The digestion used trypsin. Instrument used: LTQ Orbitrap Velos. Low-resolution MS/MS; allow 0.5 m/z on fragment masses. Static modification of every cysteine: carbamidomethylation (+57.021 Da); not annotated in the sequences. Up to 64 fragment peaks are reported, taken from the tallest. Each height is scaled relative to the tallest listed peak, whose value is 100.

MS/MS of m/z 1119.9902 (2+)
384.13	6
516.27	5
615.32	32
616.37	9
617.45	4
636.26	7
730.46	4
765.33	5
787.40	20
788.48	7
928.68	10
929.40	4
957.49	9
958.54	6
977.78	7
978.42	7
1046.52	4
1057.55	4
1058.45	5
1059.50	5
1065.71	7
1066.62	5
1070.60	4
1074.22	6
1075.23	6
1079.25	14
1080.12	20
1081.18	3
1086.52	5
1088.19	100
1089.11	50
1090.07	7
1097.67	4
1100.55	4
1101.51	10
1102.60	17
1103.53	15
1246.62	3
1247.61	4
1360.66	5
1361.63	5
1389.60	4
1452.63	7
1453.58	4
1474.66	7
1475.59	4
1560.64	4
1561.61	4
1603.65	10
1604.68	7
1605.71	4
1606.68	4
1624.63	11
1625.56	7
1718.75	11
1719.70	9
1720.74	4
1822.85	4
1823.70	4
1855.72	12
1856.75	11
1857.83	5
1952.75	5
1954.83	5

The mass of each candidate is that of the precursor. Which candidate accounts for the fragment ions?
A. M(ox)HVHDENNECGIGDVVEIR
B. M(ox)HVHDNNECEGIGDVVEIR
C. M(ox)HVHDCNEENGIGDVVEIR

A
The number of matched b and y ions is 21 for A, 19 for B and 17 for C.

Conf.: 99%
Fragment assignments:
384.13	b3
516.27	y4
615.32	y5
616.37	y5 isotope
636.26	b5
730.46	y6
765.33	b6
787.40	y7
788.48	y7 isotope
928.68	y16++
957.49	y9
958.54	y9 isotope
1046.52	y18++
1100.55	y10-NH3
1246.62	y11
1360.66	y12
1361.63	y12 isotope
1452.63	b12
1453.58	b12 isotope
1474.66	y13
1475.59	y13 isotope
1603.65	y14
1604.68	y14 isotope
1624.63	b14
1625.56	b14 isotope
1718.75	y15
1719.70	y15 isotope
1822.85	b16
1823.70	b16 isotope
1855.72	y16
1856.75	y16 isotope
1954.83	y17